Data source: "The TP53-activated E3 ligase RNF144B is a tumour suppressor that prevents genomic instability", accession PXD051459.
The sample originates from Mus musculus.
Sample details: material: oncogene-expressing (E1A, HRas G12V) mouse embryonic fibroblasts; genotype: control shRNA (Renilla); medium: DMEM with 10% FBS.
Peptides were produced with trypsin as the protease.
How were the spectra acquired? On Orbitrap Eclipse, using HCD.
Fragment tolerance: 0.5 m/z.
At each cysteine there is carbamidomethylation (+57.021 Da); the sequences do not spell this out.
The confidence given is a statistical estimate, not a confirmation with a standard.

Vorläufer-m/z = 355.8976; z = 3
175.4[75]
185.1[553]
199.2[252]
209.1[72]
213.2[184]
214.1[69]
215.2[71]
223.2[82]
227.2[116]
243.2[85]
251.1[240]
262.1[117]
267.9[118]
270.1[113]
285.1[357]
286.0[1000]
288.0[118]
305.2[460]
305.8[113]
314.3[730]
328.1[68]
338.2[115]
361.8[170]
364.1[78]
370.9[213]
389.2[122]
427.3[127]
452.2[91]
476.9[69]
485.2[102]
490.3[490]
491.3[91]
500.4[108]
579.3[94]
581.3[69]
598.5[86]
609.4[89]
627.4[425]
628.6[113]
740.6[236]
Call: LVLLHTTIR (0.99)
Elemental formula: C49H88N14O12
Mass error: +0.3 ppm
Explained intensity: 50%
Bond coverage: 6 of 8
Organism: Mus musculus
Residues the ladder does not order: T7-R9
Identified fragments: 389.2 is y3 | 490.3 is y4 | 627.4 is y5 | 314.3 is y5++ | 740.6 is y6 | 370.9 is y6++ | 427.3 is y7++ | 476.9 is y8++ | 213.2 is b2 | 609.4 is y5-H2O | 305.2 is y5-H2O++ | 361.8 is y6-H2O++ | 185.1 is a2 | 491.3 is y4 M+1